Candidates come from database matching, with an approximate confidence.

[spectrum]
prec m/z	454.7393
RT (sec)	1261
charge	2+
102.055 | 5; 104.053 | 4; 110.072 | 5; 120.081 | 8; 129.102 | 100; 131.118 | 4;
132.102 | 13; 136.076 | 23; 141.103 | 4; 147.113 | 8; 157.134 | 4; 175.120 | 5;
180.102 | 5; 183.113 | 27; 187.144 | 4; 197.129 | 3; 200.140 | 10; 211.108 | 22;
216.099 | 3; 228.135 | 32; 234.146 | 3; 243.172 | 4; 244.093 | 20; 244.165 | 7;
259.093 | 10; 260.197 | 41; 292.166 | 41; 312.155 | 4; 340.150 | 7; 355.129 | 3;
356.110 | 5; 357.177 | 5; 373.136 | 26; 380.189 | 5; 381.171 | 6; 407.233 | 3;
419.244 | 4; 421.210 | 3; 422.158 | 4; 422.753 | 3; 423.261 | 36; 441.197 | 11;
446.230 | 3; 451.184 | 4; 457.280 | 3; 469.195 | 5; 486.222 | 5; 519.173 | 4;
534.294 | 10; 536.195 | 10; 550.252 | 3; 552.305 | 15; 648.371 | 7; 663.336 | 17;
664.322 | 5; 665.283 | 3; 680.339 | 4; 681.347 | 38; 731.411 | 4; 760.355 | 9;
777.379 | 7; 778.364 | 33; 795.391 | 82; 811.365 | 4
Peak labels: y(1)+ +L at 132.102, y(2)+ +K at 260.197, y(3)+ +Y at 423.261, y(4)+ +E at 552.305, y(5)+ +E at 681.347, y(6)+ +N at 795.391, b(2)+ +LN at 228.135, b(3)+ +E at 357.177, b(4)+ +E at 486.222, b(6)+ +YK at 777.379, y(2)-NH3+ at 243.172, y(4)-H2O+ at 534.294, y(5)-H2O+ at 663.336, y(5)-NH3+ at 664.322, y(6)-NH3+ at 778.364, b(2)-NH3+ at 211.108, b(3)-NH3+ at 340.150, b(4)-NH3+ at 469.195, b(6)-NH3+ at 760.355, b(6)-H2O++ at 380.189, a(2)+ at 200.140, prec-NH3++ at 446.230, internal-NE-CO at 216.099, internal-NE at 244.093, internal-EE at 259.093, internal-YK at 292.166, internal-NEE-H2O at 355.129, internal-NEE at 373.136, internal-EYK at 421.210, internal-EEY at 422.158, internal-EEYK at 550.252, imm E at 102.055, imm Y at 136.076
Potential peptides: {"LNEEYKL": "99%"}
Precursor error: -1.2 ppm | Explained intensity: 67% | Bonds covered: 6 of 6 | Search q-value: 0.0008 | Taxon: Methanococcus maripaludis

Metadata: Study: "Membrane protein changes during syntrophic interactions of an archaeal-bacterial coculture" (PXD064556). Species in the dataset: Nitratidesulfovibrio vulgaris str. Hildenborough and Methanococcus maripaludis S2. Recorded for this sample: treatment: monoculture; material: whole cells; medium: CCMA medium, anaerobic, 37 °C; time: stationary phase. The proteins had been digested by trypsin. Spectra from Orbitrap Exploris 480, fragmentation method HCD.